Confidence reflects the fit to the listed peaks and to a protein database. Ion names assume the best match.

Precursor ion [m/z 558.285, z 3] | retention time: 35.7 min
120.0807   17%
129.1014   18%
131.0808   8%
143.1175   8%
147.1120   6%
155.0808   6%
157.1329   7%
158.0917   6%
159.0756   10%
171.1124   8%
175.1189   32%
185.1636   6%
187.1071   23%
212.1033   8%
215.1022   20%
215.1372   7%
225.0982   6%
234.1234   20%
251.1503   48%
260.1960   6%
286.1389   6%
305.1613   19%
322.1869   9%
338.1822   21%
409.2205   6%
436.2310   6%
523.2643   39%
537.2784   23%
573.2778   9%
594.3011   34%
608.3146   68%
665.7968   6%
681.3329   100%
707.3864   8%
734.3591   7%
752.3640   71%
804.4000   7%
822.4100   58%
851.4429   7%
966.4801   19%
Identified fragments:
y1	175.1189
y2	322.1869
y3	436.2310
y4	523.2643
y5	594.3011
y6	681.3329
y7	752.3640
y8	851.4429
b2	251.1503
b3	338.1822
b4	409.2205
b5	537.2784
b6	608.3146
b7	707.3864
b8	822.4100
y1-17	158.0917
y2-17	305.1613
y7-18	734.3591
b8-18	804.4000
internal SA-28	131.0808
internal AV-28	143.1175
internal SA	159.0756
internal AV	171.1124
internal VD-28	187.1071
internal VD	215.1022
internal HS	225.0982
internal AVD	286.1389
imm F	120.0807
Putative peptide: LHSAQAVDVASASNFR
How sure: 99%
Mods: none
Formula: C71H113N23O24
Organism: Homo sapiens
Observed mass: 1671.833 Da
Residues the ladder does not order: L1-H2

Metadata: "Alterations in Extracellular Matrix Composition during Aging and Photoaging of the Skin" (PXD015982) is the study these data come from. Taxon: Homo sapiens. Sample conditions: material: skin, hip; extract: cellular fraction (NaCl/CHAPS). Proteins were subjected to digestion with trypsin. Tandem mass spectra were obtained on LTQ Orbitrap Velos.